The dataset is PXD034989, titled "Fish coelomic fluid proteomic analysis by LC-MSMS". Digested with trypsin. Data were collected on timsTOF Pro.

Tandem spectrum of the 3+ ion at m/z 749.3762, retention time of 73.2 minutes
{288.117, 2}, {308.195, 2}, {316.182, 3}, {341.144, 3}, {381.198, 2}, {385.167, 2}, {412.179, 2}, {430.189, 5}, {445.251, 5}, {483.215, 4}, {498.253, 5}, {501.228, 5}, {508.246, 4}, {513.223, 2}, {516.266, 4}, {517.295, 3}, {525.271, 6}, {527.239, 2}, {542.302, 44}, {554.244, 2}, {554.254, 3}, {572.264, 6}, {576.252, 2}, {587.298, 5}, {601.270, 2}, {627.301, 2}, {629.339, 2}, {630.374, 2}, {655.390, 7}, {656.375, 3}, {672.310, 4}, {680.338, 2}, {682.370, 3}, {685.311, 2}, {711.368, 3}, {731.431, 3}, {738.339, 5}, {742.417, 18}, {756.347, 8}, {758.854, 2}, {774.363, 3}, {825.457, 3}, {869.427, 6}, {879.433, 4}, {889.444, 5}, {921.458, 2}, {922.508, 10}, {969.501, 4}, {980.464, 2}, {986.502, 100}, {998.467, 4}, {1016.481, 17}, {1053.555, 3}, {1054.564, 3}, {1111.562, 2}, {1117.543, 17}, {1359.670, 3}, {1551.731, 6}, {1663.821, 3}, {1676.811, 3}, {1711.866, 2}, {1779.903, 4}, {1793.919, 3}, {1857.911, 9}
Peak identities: y4 445.251, y5 +P 542.302, y6 +L 655.390, y7 +S 742.417, y8 +M(ox) 889.444, y9 +P 986.502, y10 +M 1117.543, y12 +EI 1359.670, y12^2 680.338, b3 +GTE 288.117, b5 +AA 430.189, b6 +A 501.228, b7 +A 572.264, b9 +TT 774.363, b11 +IE 1016.481, y5-NH3 525.271, y8-CH4SO 825.457, y9-CH4SO 922.508, b4-H2O 341.144, b5-H2O 412.179, b6-H2O 483.215, b7-H2O 554.254, b9-H2O 756.347, b10-H2O 869.427, b11-H2O 998.467, b12-H2O 1111.562
Plausible peptides:
  GTEAAAATTIEIMPM(ox)SLPGNVR	99%
PTMs: oxidation on M15 | Elemental formula: C94H160N26O33S2 | Backbone bonds with an ion: 14 of 21 | Measured neutral mass: 2245.107 Da
Probably mixed in: ATITPPLPEETDTM(ox)TLEQLK, 3+, precursor 748.71. Ions: y4 517.295, y5 630.374, y6 731.431, y16 1857.911